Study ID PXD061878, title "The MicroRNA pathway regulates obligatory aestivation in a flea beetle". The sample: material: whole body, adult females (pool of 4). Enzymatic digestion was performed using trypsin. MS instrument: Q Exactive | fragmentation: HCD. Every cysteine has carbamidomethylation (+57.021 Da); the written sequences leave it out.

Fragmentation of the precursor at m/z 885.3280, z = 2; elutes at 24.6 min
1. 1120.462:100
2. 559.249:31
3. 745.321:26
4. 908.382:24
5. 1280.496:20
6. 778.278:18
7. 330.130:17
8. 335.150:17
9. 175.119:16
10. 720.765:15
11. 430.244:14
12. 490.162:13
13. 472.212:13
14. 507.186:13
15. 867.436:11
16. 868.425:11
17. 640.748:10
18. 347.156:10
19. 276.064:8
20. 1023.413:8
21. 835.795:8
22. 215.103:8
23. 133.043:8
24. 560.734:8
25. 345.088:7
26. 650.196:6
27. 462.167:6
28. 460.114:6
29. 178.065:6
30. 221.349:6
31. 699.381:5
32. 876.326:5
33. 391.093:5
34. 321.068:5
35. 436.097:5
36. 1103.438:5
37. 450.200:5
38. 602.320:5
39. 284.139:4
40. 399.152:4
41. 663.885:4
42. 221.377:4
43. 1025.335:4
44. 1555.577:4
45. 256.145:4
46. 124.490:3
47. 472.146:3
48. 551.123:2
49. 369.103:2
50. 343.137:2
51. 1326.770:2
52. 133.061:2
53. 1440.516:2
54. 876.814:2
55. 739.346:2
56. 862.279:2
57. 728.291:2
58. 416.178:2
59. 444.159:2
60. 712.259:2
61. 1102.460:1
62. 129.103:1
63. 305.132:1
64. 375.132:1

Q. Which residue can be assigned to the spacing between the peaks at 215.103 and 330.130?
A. The gap amounts to 115.027; the matching residue is aspartate (D) at residue mass 115.027.

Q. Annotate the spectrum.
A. 133.043: immonium C(cam), 175.119: y_1, 215.103: b_2, 276.064: internal DC, 321.068: internal CC, 330.130: b_3, 335.150: y_2, 391.093: internal DDC, 436.097: internal DCC, 462.167: a_4, 472.146: b_4-18, 472.212: y_3, 490.162: b_4, 551.123: internal DDCC, 559.249: y_4, 560.734: y_8^2, 640.748: y_9^2, 650.196: b_5, 712.259: y_10-17^2, 720.765: y_10^2, 728.291: y_5-17, 745.321: y_5, 778.278: y_11^2, 835.795: y_12^2, 862.279: b_7, 876.326: prec-18^2, 876.814: prec-17^2, 908.382: y_6, 1023.413: y_7, 1025.335: b_8, 1102.460: y_8-18, 1103.438: y_8-17, 1120.462: y_8, 1280.496: y_9, 1440.516: y_10

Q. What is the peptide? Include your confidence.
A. VDDCCPDYWSHCR, 99%

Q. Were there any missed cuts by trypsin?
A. Zero.

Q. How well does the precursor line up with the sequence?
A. Using the theoretical m/z of 885.3269, one obtains an error of +1.3 ppm.

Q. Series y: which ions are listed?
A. y1, y2, y3, y4, y5, y6, y7, y8, y9, y10, y11 and y12.

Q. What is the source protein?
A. SMB domain-containing protein (PSYICH_LOCUS1891, A0A9P0CIX3), residues 70 to 82.